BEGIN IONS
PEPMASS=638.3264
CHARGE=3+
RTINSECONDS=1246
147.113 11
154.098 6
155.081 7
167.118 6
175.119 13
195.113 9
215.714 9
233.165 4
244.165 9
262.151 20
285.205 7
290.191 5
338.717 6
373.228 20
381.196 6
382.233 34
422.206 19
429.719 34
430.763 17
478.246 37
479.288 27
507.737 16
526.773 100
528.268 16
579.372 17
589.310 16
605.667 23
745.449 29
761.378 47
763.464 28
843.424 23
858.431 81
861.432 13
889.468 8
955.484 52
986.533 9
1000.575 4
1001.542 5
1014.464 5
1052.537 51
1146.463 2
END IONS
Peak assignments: y1 +K 147.113, y2 +P 244.165, y8 861.432, y10(2+) +PP 528.268, b8 761.378, b9 +P 858.431, b10 +P 955.484, b11 +P 1052.537, y8-18 843.424, y8-18(2+) 422.206, b2-18 167.118
Match: IASMSASLPPPTGKCNNPK, 0.90
Modifications: none | Molecular formula: C81H137N23O26S2 | Precursor error: +1.4 ppm | Intensity explained: 38% | Cleavages seen: 6 of 18 | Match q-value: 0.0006 | Protein match: Uncharacterized protein (Zfp507, Q6R5C4) | Order not shown by the fragments: I1-L8, T12-N17

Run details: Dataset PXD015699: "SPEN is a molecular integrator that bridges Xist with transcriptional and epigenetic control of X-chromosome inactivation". The sample is from Mus musculus. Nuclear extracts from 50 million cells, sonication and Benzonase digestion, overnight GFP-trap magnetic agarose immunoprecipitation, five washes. Sample conditions: material: nuclear extract; extract: GFP-trap immunoprecipitate. Digestion enzyme: trypsin. Instrument and fragmentation method: Q Exactive HF-X, HCD.